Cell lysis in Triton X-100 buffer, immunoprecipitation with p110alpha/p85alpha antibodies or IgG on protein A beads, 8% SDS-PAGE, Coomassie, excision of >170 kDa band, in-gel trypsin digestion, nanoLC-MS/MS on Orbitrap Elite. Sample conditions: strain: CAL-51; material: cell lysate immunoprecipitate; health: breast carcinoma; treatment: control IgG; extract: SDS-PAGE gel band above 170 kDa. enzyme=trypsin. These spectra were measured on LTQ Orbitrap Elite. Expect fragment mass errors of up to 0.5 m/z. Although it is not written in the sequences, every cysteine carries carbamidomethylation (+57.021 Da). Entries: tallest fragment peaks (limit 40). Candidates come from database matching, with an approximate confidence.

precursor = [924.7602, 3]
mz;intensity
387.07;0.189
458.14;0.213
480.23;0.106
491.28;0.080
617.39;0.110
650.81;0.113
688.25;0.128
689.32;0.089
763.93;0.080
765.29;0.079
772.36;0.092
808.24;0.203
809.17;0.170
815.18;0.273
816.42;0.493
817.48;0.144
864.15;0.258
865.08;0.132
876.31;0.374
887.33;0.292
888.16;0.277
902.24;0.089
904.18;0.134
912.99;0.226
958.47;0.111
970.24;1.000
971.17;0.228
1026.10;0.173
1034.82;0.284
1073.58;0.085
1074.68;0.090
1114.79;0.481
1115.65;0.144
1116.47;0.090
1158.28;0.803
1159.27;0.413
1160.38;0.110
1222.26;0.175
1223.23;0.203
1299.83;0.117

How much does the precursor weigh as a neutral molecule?
Taking the proton mass 1.00728 off the m/z and then multiplying by 3 gives 2771.259 Da.

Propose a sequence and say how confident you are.
(+42.01)-ATDGASCEPDLSRAPEDAAGAAAEAAKK
Confidence: confident, 99%

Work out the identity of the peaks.
617.39 → y6
688.25 → y7
816.42 → y9
887.33 → y10
958.47 → y11
1073.58 → y12
650.81 → y14++
763.93 → y16++
864.15 → y18++
970.24 → y20++
1114.79 → y22++
1158.28 → y23++
772.36 → y23+++
1222.26 → y25++
815.18 → y25+++
387.07 → b4
458.14 → b5
876.31 → b27+++
817.48 → y9 iso1

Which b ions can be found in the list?
b4, b5 and b27.

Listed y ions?
y6, y7, y9, y10, y11, y12, y14, y16, y18, y20, y22, y23 and y25.